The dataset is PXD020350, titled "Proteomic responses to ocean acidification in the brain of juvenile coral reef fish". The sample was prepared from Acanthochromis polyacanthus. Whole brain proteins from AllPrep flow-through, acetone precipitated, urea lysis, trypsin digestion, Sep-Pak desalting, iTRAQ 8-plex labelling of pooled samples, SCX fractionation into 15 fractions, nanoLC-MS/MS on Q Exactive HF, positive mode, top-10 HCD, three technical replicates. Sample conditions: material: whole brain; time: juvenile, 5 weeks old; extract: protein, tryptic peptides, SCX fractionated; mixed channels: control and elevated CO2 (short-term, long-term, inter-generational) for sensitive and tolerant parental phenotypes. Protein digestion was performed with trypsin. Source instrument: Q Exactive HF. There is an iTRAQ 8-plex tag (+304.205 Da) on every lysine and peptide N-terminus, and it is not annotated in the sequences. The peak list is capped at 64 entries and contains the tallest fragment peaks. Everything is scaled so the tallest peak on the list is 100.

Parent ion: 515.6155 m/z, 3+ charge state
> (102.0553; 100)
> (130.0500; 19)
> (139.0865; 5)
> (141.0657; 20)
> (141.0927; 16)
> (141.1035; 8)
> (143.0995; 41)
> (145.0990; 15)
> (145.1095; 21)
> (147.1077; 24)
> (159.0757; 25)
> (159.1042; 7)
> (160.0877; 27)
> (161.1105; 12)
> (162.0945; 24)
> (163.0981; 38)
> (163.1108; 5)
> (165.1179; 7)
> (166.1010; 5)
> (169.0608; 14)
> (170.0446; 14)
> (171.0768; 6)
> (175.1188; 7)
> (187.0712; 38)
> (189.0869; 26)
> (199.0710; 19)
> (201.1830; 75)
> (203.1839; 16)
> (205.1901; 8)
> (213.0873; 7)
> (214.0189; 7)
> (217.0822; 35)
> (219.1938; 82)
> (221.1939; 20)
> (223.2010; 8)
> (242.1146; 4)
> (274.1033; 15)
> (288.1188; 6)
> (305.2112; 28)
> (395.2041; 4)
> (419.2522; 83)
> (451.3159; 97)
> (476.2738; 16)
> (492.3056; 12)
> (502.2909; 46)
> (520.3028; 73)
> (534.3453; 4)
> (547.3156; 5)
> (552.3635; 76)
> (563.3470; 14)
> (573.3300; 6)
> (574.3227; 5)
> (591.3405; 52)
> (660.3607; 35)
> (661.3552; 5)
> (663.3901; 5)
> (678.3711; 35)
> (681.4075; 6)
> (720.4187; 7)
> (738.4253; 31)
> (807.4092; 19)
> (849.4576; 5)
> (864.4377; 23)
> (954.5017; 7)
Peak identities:
451.3159 y(1)
552.3635 y(2)
681.4075 y(3)
738.4253 y(4)
954.5017 y(6)
419.2522 b(1)
520.3028 b(2)
591.3405 b(3)
678.3711 b(4)
807.4092 b(5)
864.4377 b(6)
663.3901 y(3)-18
720.4187 y(4)-18
849.4576 y(5)-18
502.2909 b(2)-18
573.3300 b(3)-18
660.3607 b(4)-18
492.3056 a(2)
563.3470 a(3)
141.0657 int AS-18
159.0757 int AS
169.0608 int EG-18
187.0712 int EG
189.0869 int SE-28
199.0710 int SE-18
217.0822 int SE
274.1033 int SEG
288.1188 int ASE
102.0553 imm(E)
305.2112 tag ion
Suggested sequence: NTASEGETK
Probability correct: 99%
Mods: only the fixed ones; Precursor error: -3.7 ppm; Backbone bonds with an ion: 8 of 8; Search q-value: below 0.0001; Order not fixed by the main ion series: none